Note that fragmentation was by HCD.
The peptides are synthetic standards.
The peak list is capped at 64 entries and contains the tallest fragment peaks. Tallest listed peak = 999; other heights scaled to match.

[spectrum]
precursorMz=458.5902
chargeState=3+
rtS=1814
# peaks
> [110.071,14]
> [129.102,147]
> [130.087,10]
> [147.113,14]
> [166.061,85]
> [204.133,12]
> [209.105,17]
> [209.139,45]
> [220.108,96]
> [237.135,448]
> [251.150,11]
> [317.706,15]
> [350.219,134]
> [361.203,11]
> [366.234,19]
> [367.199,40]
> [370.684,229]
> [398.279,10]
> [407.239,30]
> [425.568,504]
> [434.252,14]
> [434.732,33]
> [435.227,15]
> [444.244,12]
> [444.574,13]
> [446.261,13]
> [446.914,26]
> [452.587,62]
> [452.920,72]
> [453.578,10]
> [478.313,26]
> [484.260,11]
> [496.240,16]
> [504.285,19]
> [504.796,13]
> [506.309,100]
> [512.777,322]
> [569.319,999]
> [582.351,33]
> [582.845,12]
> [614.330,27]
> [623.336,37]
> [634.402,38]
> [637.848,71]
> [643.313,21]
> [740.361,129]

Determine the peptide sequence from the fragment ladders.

For the precursor at m/z 458.5902 in charge state 3+, the neutral mass is 1372.749 Da.

y series read C-terminus first; origin at water plus a proton (19.018):
y1 147.113: +128.095 = K
y2 204.133: +57.020 = G
y3 367.199: +163.066 = Y
y4 496.240: +129.041 = E
y5 643.313: +147.073 = F
y6 740.361: +97.048 = P
Step from the last y ion to MH+: 633.40 = residues left unassigned

b series, reading in from the N-terminus, initial value a proton (1.007):
b2 237.135: +236.128 = a gap consistent with H + V
b3 350.219: +113.084 = L/I
b4 407.239: +57.020 = G
b5 506.309: +99.070 = V
b6 634.402: +128.093 = K

Reading, N- to C-terminus: <gap 236.128>LGVKPFEYGK (unresolved stretches are given as masses). Read L as L or I.

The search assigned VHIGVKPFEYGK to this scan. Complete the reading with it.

- VH: calculated 236.127, observed 236.128
Calculated mass 1372.750 Da; observed 1372.749 Da.

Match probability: 99%
Assigned peaks:
110.071  Imm-H
129.102  y1-H2O
130.087  y1-NH3
147.113  y1
204.133  y2
209.139  a2
237.135  b2
251.150  int. HI
317.706  b6²⁺
350.219  b3
366.234  b7²⁺
367.199  y3
370.684  y6²⁺
398.279  int. IGVK
407.239  b4
425.568  y11³⁺
434.732  y7²⁺
452.587  precursor-H2O³⁺
452.920  precursor-NH3³⁺
478.313  a5
484.260  y8²⁺
496.240  y4
504.285  b9²⁺
506.309  b5
512.777  y9²⁺
569.319  y10²⁺
614.330  b11²⁺
634.402  b6
637.848  y11²⁺
643.313  y5
740.361  y6